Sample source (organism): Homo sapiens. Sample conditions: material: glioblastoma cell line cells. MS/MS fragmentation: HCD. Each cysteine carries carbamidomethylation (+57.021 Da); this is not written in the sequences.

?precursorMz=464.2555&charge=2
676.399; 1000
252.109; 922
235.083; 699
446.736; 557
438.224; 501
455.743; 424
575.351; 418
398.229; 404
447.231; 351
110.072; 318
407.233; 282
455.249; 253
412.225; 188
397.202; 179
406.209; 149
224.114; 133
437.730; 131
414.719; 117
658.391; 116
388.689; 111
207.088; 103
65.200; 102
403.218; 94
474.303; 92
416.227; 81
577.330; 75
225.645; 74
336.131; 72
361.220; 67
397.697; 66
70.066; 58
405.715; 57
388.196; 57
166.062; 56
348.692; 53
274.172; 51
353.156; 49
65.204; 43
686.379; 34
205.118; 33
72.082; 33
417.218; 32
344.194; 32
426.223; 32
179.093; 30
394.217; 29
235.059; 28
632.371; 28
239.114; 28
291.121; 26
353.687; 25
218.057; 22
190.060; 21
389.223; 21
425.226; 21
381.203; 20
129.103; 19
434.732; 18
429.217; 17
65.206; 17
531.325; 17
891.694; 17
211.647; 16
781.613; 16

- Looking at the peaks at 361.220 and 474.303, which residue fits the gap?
  Gap: 113.083 | Match: leucine or isoleucine (L/I) | Residue mass: 113.084

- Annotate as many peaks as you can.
  Imm-V: 72.082
Imm-H: 110.072
y2: 205.118
a2: 224.114
b2-17: 235.083
internal-HT: 239.114
b2: 252.109
b3-17: 336.131
y3-17: 344.194
b3: 353.156
b6-17^2: 353.687
y3: 361.220
b7-17^2: 397.202
y7-18^2: 398.229
b7^2: 405.715
y7^2: 407.233
p-18^2: 455.249
p-17^2: 455.743
y4: 474.303
y5: 575.351
y6-18: 658.391
y6: 676.399

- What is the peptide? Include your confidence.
  NHTTIRSV
ID confidence: 0.99